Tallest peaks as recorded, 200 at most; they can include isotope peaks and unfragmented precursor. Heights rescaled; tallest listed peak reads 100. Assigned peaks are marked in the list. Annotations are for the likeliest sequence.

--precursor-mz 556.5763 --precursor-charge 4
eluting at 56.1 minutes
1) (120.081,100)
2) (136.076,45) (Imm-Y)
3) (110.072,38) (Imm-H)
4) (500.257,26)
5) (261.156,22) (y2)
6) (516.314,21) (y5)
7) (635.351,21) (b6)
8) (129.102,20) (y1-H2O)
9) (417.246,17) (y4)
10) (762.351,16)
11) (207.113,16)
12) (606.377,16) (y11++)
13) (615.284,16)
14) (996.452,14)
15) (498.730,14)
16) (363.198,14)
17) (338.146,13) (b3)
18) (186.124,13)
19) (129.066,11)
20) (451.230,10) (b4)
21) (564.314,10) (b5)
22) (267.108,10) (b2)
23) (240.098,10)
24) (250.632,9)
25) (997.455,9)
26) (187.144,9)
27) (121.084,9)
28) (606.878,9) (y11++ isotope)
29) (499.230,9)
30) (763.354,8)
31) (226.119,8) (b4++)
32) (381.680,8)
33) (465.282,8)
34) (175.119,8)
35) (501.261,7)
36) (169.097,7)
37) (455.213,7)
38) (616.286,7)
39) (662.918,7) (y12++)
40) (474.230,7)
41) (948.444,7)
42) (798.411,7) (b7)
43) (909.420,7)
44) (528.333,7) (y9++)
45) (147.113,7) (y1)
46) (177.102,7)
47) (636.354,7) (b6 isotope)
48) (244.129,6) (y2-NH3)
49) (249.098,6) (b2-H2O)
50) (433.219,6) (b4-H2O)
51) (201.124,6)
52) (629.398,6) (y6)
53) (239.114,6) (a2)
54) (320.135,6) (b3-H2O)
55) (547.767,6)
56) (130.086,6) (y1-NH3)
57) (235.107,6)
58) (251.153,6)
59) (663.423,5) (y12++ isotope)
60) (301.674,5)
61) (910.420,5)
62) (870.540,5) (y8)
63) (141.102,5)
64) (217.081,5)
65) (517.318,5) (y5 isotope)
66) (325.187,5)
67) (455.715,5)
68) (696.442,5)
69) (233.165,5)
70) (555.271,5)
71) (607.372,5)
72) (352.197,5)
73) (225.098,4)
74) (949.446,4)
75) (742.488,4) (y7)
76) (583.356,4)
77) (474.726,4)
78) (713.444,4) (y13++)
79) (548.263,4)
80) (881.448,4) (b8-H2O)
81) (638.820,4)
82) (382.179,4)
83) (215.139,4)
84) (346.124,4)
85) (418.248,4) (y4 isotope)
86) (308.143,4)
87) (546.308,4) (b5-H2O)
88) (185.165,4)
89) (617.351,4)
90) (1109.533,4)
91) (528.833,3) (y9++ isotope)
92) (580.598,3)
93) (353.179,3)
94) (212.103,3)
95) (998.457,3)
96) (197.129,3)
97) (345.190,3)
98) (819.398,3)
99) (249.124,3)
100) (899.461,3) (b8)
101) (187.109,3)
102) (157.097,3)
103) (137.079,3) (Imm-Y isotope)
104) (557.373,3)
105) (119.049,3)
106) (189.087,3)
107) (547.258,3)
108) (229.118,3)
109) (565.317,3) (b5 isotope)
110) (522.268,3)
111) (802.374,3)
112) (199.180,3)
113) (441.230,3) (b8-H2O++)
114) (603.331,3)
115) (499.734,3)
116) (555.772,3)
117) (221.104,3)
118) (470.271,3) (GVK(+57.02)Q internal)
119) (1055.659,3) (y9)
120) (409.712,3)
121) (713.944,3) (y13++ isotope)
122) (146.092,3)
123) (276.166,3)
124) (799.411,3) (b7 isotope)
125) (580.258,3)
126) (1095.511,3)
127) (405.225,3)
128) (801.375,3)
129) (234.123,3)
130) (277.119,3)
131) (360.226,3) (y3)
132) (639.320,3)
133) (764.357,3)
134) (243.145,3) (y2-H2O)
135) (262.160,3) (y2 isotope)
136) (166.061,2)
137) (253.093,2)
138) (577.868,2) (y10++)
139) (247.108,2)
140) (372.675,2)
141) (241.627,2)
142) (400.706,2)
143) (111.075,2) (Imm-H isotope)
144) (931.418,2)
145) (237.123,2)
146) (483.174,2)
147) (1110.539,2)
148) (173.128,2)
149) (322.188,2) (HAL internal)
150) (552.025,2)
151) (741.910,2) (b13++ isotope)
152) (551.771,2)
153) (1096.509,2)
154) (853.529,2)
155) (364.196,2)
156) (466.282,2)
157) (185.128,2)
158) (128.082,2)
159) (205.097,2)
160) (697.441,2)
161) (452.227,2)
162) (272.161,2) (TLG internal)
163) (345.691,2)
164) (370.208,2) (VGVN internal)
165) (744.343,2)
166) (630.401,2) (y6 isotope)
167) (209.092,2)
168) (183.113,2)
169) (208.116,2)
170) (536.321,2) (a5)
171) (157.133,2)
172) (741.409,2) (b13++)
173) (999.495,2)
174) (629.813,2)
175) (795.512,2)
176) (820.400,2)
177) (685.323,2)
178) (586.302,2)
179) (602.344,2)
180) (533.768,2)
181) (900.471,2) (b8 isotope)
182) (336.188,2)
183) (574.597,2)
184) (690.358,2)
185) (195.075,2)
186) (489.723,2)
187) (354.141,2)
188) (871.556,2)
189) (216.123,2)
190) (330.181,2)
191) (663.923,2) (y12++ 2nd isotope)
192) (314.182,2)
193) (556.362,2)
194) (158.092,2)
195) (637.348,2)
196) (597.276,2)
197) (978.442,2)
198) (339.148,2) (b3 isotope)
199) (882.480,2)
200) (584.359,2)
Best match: EHALLAYTLGVK(+57.02)QLIVGVNK (confidence 90%)
PTMs: carbamidomethylation on K12
Formula: C102H171N27O28
Monoisotopic mass: 2222.2787 Da
Bond coverage: 18 of 19
Neutral mass: 2222.276 Da
Order not fixed by the main ion series: E1-H2

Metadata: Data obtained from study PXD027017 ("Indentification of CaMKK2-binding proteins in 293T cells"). Sample source (organism): Homo sapiens. The sample: strain: HEK293T; material: cells; genotype: Flag empty vector; treatment: pull-down control (Flag empty vector); extract: anti-Flag immunoprecipitate. The digest was prepared with trypsin. Mass spectrometer Q Exactive, fragmentation HCD.